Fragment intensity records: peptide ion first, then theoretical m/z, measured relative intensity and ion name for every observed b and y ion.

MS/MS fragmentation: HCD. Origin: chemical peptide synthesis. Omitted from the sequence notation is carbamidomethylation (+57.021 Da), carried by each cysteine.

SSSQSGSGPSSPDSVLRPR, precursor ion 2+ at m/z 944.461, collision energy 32
175.071 / 6% b2
175.119 / 13% y1
272.172 / 40% y2
390.162 / 6% b4
428.273 / 6% y3
605.831 / 16% y11^2+
634.341 / 19% y12^2+
677.857 / 8% y13^2+
706.368 / 10% y14^2+
727.457 / 100% y6
857.429 / 11% y17^2+
900.945 / 9% y18^2+
939.537 / 16% y8
949.386 / 6% b11
1161.465 / 14% b13
1210.654 / 8% y11
1411.729 / 7% y14
1616.751 / 13% b17

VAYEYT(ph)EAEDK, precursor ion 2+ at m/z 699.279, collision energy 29
147.113 / 18% y1
171.113 / 100% b2
262.140 / 42% y2
334.176 / 32% b3
391.182 / 19% y3
462.219 / 47% y4
463.219 / 34% b4
591.262 / 40% y5
614.226 / 43% y9^2+
772.276 / 22% y6
935.339 / 68% y7
936.339 / 21% b7
1064.382 / 33% y8
1227.445 / 67% y9
1298.482 / 33% y10

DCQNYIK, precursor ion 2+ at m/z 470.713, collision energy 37
147.113 / 100% y1
260.197 / 41% y2
276.065 / 30% b2
404.123 / 5% b3
413.200 / 5% y6^2+
423.260 / 18% y3
518.166 / 7% b4
537.303 / 24% y4
665.362 / 19% y5

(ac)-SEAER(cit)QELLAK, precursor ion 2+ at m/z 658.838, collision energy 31
130.050 / 37% b1
147.113 / 85% y1
218.150 / 81% y2
259.092 / 78% b2
330.130 / 90% b3
331.234 / 63% y3
444.318 / 38% y4
459.172 / 15% b4
573.361 / 50% y5
594.317 / 19% y10^2+
701.419 / 100% y6
858.504 / 19% y7
987.547 / 19% y8

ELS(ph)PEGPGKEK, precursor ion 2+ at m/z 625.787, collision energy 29
147.113 / 61% y1
276.155 / 32% y2
410.132 / 27% b3
421.224 / 61% y8^2+
504.724 / 25% y9^2+
558.325 / 33% y5
615.346 / 98% y6
744.389 / 16% y7
841.441 / 100% y8
1008.440 / 17% y9

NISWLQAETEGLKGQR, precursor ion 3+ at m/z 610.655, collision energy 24
228.134 / 23% b2
315.166 / 5% b3
360.199 / 2% y3
509.270 / 1% y9^2+
544.788 / 5% y10^2+
608.818 / 15% y11^2+
614.330 / 1% b5
658.399 / 2% y6
665.360 / 22% y12^2+
758.399 / 20% y13^2+
801.915 / 100% y14^2+
888.490 / 2% y8
1088.569 / 2% y10